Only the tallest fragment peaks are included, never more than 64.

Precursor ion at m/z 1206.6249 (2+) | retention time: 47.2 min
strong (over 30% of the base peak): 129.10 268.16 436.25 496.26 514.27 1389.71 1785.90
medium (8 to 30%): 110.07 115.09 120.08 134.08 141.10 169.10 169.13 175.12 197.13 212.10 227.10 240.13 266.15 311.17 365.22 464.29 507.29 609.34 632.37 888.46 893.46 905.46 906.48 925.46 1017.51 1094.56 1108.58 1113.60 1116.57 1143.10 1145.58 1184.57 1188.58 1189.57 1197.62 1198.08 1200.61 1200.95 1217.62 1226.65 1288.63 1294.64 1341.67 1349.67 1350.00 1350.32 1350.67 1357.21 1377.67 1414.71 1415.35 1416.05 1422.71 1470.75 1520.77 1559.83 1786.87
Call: (+26.02)-LSWTLPEGITATVEGNQLSVDR - 40%
Neutral mass: 2411.235 Da
Peak labels: 175.12 y1, 888.46 y8, 1017.51 y9, 1116.57 y10, 1217.62 y11, 1288.63 y12, 1389.71 y13, 1559.83 y15, 1785.90 y17, 893.46 y17^2, 514.27 b4, 1200.61 y11-NH3, 496.26 b4-H2O, 609.34 b5-H2O, 1197.62 p-H2O^2

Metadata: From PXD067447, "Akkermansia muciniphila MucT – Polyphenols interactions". Material from Akkermansia muciniphila ATCC BAA-835 was analysed. Sample details: strain: MucT (ATCC BAA-835); material: cells; medium: basal medium; treatment: vehicle control; time: 21 h. The digesting enzyme was trypsin. MS2 spectra: HCD, acquired on Orbitrap Exploris 480.